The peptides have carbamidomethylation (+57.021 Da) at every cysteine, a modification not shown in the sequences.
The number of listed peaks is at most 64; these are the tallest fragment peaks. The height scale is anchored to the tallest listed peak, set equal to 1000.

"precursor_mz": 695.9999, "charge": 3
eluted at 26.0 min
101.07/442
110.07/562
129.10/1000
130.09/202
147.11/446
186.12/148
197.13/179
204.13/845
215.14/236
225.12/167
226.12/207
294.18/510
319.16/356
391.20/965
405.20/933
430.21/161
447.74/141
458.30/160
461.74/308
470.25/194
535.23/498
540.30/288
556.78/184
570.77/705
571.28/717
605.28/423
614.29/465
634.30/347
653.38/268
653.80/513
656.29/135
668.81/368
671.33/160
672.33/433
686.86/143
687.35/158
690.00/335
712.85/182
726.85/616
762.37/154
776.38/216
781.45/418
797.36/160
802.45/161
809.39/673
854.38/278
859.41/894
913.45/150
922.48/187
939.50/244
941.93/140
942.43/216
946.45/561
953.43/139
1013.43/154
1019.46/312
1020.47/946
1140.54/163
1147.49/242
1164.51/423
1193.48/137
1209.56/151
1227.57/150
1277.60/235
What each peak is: 147.11 [y1], 204.13 [y2], 319.16 [y3], 535.23 [y5], 634.30 [y6], 859.41 [y8], 430.21 [y8++], 946.45 [y9], 1164.51 [y10], 1277.60 [y11], 571.28 [b5], 672.33 [b6], 809.39 [b7], 405.20 [b7++], 922.48 [b8], 461.74 [b8++], 1140.54 [b9], 570.77 [b9++], 1227.57 [b10], 614.29 [b10++], 726.85 [b12++], 776.38 [b13++], 941.93 [b16++], 129.10 [y1-H2O], 130.09 [y1-NH3], 186.12 [y2-H2O], 1147.49 [y10-NH3], 1209.56 [b10-H2O], 605.28 [b10-H2O++], 690.00 [prec-H2O+++], 226.12 [internal PQ], 656.29 [internal PQVSED], 101.07 [imm. Q], 110.07 [imm. H], 942.43 [b16++ 13C]
Proposed sequence: IDRGETHLW[Dioxidation]SPQVSEDGK
Estimated confidence: good
Competing matches: none
Chemical formula: C88H136N26O33
Theoretical neutral mass: 2084.9763 Da
Mass error: +0.7 ppm
Cleavages seen: 11 of 17
Protein's organism: Homo sapiens
Precursor neutral mass: 2084.978 Da

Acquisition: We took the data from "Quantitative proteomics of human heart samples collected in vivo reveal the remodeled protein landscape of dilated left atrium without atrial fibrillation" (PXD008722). Material from Homo sapiens was analysed. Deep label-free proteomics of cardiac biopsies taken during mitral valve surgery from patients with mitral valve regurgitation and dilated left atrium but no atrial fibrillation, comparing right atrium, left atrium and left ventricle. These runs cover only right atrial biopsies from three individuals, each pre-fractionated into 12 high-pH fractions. Conditions of this sample: material: right atrium biopsy; clinical group: mitral valve regurgitation; fraction: 3. Protease: trypsin. Acquired on Q Exactive with HCD.